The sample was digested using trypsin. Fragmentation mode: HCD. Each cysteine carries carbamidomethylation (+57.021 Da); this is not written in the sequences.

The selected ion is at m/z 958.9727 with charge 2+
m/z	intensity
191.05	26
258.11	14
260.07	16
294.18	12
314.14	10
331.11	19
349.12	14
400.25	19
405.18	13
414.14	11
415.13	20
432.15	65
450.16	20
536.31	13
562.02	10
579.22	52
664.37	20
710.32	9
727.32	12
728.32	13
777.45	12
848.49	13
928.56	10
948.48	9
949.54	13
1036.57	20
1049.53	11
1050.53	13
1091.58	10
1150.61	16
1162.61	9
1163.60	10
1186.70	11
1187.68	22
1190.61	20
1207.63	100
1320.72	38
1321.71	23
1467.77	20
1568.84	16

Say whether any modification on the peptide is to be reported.
Yes, namely carbamylation on the N-terminus and oxidation on M1.

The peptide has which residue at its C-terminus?
Lysine, symbol K.

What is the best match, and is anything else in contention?
(carb)-M(ox)SATFIGNSTAIQELFK - 0.99

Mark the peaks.
y11: 1207.63
b4-H2O: 432.15
b5-H2O: 579.22
y12: 1320.72
b1: 191.05
y5: 664.37
y13: 1467.77
y9: 1036.57
b4: 450.16
y11-NH3: 1190.61
b3-H2O: 331.11
y10: 1150.61
b2-H2O: 260.07
y14: 1568.84
internal QE: 258.11
b3: 349.12
y4: 536.31
y8: 949.54
y7: 848.49
y2: 294.18
y6: 777.45
b6: 710.32

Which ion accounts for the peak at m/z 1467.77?
m/z 1467.77: y13, the last 13 residues (FIGNSTAIQELFK), charge 1+.

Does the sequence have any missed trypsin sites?
None present.

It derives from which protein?
Tubulin beta-4B chain (TUBB4B, P68371), residues 363 to 379 (other genes whose proteins hold it: 2).

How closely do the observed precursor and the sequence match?
Theory gives m/z 958.9748; the error is then -2.1 ppm.